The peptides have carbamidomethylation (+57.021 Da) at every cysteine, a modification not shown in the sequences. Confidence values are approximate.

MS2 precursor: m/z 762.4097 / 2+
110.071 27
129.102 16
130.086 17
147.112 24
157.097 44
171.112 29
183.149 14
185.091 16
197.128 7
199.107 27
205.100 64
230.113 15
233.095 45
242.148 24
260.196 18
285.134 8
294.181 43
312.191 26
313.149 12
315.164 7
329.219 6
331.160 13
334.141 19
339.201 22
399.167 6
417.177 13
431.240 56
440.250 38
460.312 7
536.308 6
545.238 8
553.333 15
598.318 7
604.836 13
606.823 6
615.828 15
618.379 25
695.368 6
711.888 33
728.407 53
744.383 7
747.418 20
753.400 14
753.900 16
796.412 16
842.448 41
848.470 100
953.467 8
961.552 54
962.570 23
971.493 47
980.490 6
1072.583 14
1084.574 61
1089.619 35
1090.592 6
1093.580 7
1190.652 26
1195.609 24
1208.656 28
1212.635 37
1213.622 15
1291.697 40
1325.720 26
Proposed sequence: TPIQLENPSIHFK
Est. probability: 90%
Modifications: none | Molecular formula: C70H110N18O20 | Backbone bonds with an ion: 10 of 12 | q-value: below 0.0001 | Precursor neutral mass: 1522.805 Da | Residues whose order the peaks leave open: P8-I10
Annotation: H immonium (110.071), y(1)-H2O (129.102), y(1)-NH3 (130.086), y(1) (147.112), int. PS-CO (157.097), a(2) (171.112), int. PS (185.091), b(2) (199.107), int. IQ (242.148), int. HF (285.134), y(2) (294.181), b(3) (312.191), int. PIQ (339.201), y(3) (431.240), b(4) (440.250), b(5)-NH3 (536.308), b(5) (553.333), y(10)²⁺ (606.823), b(11)²⁺ (615.828), int. PIQLEN (695.368), y(12)²⁺ (711.888), y(6) (728.407), precursor-H2O²⁺ (753.400), precursor-NH3²⁺ (753.900), b(7) (796.412), y(7) (842.448), y(8) (971.493), y(9) (1084.574), b(10) (1093.580), y(10)-NH3 (1195.609), y(10) (1212.635), b(11)-NH3 (1213.622), y(11) (1325.720)

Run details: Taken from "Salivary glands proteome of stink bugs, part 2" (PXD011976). The sample was prepared from Nezara viridula. The sample: material: salivary glands; sex and stage: mature female; extract: soluble protein extract, trypsin digest. Proteins were proteolysed with trypsin. Measurements were performed with Q Exactive Plus as the instrument.